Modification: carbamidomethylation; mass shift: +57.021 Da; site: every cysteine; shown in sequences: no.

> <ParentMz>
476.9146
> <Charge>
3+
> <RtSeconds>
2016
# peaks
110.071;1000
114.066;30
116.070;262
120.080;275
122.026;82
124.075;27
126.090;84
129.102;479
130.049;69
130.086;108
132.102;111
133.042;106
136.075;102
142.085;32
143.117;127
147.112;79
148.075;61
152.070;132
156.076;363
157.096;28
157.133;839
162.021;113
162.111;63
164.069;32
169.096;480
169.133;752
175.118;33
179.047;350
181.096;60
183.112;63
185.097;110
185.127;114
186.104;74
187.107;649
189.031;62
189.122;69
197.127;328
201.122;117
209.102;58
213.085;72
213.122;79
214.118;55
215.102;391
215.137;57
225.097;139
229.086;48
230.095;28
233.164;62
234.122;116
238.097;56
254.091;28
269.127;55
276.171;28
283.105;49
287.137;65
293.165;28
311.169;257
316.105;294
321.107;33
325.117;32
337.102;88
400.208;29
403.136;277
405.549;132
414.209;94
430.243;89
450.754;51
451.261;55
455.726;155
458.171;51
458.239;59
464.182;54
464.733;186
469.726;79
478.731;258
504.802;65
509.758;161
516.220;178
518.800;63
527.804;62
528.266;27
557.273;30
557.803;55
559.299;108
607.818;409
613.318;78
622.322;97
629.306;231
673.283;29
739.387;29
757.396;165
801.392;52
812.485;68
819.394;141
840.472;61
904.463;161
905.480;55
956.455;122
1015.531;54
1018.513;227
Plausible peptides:
1. VDPVNFKLLSHC (99%)
Molecular formula: C64H101N17O18S; Calculated monoisotopic mass: 1427.7231 Da
Assigned peaks:
179.047: y1
316.105: y2
403.136: y3
516.220: y4
629.306: y5
757.396: y6
904.463: y7
1018.513: y8
509.758: y8++
559.299: y9++
607.818: y10++
405.549: y10+++
215.102: b2
739.387: y6-H2O
187.107: a2
311.169: internal PVN
451.261: internal LLSH
458.239: internal PVNF
110.071: Imm-H
120.080: Imm-F
133.042: Imm-C(cam)

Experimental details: Source species: Homo sapiens. The sample: material: urine; clinical group: healthy; extract: endogenous peptide fraction (ultrafiltrate); fraction: fraction 7-9; method: LC-MS/MS, Q Exactive. The experiment used HCD for fragmentation.